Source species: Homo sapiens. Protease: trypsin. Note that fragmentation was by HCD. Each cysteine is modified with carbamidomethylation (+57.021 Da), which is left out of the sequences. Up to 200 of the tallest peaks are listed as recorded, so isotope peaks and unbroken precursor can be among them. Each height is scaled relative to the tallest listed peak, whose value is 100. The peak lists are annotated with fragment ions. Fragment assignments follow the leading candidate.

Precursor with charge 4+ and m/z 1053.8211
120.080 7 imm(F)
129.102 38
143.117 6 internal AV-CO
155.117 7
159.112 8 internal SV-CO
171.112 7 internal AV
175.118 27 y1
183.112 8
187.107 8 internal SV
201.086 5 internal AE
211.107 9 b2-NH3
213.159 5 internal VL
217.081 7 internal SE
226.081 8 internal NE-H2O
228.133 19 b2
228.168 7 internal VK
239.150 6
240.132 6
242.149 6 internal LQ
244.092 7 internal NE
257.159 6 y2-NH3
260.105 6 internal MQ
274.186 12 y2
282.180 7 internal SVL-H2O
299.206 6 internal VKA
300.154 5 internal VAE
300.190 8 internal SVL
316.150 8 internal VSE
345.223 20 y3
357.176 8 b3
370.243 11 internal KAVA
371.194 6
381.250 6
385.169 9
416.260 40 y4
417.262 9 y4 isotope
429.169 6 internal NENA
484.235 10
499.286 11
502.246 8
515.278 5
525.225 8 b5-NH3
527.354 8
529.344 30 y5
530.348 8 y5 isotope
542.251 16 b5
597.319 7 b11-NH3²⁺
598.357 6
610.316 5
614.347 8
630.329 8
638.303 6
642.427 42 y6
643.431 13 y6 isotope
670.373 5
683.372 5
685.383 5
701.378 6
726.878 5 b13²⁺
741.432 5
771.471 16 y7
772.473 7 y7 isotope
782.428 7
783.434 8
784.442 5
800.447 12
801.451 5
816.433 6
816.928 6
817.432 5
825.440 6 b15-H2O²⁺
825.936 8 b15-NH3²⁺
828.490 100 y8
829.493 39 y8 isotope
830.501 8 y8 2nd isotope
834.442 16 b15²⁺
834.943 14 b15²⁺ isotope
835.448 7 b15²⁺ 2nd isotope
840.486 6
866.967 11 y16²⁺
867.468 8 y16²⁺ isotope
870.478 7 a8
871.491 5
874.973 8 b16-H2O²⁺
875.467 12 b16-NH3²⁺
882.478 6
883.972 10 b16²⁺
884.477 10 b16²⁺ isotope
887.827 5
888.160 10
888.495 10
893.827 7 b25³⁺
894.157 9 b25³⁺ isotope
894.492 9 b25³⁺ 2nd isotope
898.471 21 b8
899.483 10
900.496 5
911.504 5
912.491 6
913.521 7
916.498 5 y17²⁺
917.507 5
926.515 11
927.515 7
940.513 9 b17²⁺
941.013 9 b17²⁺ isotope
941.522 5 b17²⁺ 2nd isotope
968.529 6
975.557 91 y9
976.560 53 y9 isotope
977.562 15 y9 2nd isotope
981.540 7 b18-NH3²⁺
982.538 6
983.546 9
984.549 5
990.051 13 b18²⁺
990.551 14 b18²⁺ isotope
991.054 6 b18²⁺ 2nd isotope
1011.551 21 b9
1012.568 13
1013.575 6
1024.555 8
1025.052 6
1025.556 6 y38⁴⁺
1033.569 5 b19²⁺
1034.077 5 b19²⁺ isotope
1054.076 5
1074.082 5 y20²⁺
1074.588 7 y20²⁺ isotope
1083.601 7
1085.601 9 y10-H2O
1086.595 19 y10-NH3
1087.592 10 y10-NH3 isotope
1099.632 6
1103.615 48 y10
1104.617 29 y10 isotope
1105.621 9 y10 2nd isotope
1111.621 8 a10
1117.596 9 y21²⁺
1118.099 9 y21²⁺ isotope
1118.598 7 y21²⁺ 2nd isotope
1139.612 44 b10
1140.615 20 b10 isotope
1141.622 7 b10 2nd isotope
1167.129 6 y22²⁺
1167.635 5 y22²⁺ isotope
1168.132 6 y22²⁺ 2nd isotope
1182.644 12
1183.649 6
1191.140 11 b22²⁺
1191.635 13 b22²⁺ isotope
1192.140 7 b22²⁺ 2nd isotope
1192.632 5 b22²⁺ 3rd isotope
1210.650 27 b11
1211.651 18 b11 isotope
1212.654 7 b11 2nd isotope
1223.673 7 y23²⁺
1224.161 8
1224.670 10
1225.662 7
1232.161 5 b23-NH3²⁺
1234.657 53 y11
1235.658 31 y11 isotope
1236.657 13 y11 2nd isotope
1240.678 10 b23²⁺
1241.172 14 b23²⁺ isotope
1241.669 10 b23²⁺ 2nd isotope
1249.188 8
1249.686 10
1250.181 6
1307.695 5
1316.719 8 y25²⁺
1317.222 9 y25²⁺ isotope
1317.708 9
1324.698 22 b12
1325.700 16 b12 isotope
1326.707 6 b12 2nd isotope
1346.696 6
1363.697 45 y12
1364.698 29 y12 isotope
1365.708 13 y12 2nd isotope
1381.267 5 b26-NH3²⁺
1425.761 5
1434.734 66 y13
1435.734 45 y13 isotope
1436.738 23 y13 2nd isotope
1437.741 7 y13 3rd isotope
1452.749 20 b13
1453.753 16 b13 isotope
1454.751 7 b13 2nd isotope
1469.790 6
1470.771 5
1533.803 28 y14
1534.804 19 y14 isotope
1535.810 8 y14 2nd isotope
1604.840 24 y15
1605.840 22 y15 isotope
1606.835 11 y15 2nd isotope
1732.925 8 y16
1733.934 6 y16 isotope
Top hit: LNENAISRLQANQKSVLVSVSEVKAVAEMQFGELLAAVR (confidence 99%)
Mods: none | Theoretical neutral mass: 4211.2736 Da | Precursor error: -4.3 ppm | Matched intensity: 79% | Backbone bonds with an ion: 33 of 38 | Organism: Homo sapiens | Residues the ladder does not order: N4-A5, I6-R8, V20-E22